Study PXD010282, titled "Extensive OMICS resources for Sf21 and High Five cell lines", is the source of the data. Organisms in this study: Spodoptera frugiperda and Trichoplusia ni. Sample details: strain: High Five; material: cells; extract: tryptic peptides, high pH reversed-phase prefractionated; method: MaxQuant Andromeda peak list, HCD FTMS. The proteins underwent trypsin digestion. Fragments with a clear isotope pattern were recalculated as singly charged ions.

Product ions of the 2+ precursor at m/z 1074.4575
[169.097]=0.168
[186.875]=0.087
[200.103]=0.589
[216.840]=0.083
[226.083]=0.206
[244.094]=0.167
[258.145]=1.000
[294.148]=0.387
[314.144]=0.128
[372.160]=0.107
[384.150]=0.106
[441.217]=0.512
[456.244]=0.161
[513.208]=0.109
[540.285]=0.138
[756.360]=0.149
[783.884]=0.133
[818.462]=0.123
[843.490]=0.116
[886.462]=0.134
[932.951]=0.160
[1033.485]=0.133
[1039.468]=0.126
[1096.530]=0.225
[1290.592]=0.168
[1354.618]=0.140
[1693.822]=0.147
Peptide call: AQNESAEEEQEFSEVFM(ox)K [probable, 90%]
Mods: oxidation on M17
Molecular formula: C90H134N22O37S
Calculated monoisotopic mass: 2146.9001 Da
Mass error: +0.2 ppm
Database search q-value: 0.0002
Peaks accounted for: b2 at 200.103; y2 at 294.148; b3 at 314.144; y3 at 441.217; y4 at 540.285; y6 at 756.360; y9-CH4SO at 1096.530; y11-CH4SO at 1354.618